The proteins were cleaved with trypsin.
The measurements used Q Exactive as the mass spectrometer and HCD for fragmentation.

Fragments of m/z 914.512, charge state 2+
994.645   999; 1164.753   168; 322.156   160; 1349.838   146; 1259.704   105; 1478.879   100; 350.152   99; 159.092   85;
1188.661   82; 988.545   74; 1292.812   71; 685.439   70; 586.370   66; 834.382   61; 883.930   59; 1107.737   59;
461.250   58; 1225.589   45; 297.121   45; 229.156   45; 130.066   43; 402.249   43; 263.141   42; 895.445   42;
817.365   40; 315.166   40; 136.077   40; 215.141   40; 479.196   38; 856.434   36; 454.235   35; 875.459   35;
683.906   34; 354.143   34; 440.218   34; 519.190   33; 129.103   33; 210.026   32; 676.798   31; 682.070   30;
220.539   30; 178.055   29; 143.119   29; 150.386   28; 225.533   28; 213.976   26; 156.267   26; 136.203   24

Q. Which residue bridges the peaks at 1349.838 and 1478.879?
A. Measured gap 129.041 versus residue mass 129.043: a match to glutamate (E).

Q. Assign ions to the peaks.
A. 402.249 is y4, 586.370 is y6 +IA, 994.645 is y10, 1107.737 is y11 +I, 1164.753 is y12 +G, 1292.812 is y13 +Q, 1349.838 is y14 +G, 1478.879 is y15 +E, 350.152 is b2 +WY, 479.196 is b3 +E, 834.382 is b7, 322.156 is a2, 136.077 is immonium Y, 159.092 is immonium W

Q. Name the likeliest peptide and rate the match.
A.
* WYEGQGIPVVIIAVAGR: confident

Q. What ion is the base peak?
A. The signal at m/z 994.645 is annotated y10: the last 10 residues (PVVIIAVAGR), charge 1+.

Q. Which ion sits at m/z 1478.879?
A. m/z 1478.879 is due to y15, that is, the last 15 residues (EGQGIPVVIIAVAGR), charge 1+.

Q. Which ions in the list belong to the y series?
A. y4, y6, y10, y11, y12, y13, y14 and y15.